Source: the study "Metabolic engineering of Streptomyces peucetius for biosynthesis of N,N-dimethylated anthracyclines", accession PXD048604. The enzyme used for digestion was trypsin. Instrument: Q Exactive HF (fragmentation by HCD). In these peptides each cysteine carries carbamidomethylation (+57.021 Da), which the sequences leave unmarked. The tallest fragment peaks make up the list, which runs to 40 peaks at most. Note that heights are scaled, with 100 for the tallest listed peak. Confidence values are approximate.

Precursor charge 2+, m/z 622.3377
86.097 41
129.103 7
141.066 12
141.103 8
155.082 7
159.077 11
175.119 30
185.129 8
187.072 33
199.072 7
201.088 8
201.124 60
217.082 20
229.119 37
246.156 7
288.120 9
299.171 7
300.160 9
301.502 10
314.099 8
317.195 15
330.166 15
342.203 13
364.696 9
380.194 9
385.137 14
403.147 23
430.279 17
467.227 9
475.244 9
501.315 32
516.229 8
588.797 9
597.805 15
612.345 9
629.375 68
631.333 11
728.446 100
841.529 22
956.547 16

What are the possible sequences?
ADTDIVQALAAR (0.99)

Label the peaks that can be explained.
175.119 y1; 246.156 y2; 317.195 y3; 430.279 y4; 501.315 y5; 629.375 y6; 728.446 y7; 841.529 y8; 956.547 y9; 187.072 b2; 288.120 b3; 403.147 b4; 516.229 b5; 612.345 y6-17; 385.137 b4-18; 159.077 a2; 185.129 int AL; 199.072 int DT-18; 201.124 int DI-28; 217.082 int DT; 229.119 int DI; 299.171 int VQA; 330.166 int TDI; 86.097 immonium L/I

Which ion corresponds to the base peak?
m/z 728.446, ion y7, the last 7 residues (VQALAAR), charge 1+.

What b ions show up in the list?
b2, b3, b4 and b5.

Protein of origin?
NADPH-dependent F420 reductase (npdG, A0ABY6I482), residues 185 to 196.